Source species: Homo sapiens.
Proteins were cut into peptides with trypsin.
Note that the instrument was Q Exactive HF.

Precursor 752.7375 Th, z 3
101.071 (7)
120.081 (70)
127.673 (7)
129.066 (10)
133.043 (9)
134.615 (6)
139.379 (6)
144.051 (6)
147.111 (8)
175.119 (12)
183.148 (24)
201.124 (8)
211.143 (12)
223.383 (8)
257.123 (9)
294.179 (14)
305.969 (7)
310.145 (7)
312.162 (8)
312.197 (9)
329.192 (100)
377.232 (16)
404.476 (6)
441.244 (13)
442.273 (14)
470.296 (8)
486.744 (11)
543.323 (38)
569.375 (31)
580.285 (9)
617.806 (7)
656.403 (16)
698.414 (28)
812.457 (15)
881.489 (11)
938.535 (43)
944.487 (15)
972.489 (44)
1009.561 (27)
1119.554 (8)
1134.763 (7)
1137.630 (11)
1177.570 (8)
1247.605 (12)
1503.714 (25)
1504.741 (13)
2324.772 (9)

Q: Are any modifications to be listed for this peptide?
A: Yes, record carbamidomethylation on C8.

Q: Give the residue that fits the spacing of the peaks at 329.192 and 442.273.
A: Gap: 113.081 | Match: leucine or isoleucine (L/I) | Residue mass: 113.084

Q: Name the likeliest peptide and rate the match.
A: RISIVENC[+57.0215]FGAAGQPLTIPGR 99%

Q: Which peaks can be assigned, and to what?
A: y1+ at 175.119; y3+ at 329.192; y4+ at 442.273; y5+ at 543.323; y6+ at 656.403; y7++ at 377.232; y9+ at 938.535; y10+ at 1009.561; y12+ at 1137.630; b4+ at 470.296; b5+ at 569.375; b6+ at 698.414; b7+ at 812.457; b8+ at 972.489; b8++ at 486.744; b9+ at 1119.554; b11+ at 1247.605; b14+ at 1503.714; y3-NH3+ at 312.162; b10-NH3++ at 580.285; a8+ at 944.487; int(GA) at 129.066; int(PL-CO) at 183.148; int(IS) at 201.124; int(PL) at 211.143; int(AGQ) at 257.123; immonium Q at 101.071; immonium F at 120.081; immonium C(cam) at 133.043

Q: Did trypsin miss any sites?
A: Number missed: 1, directly after R1.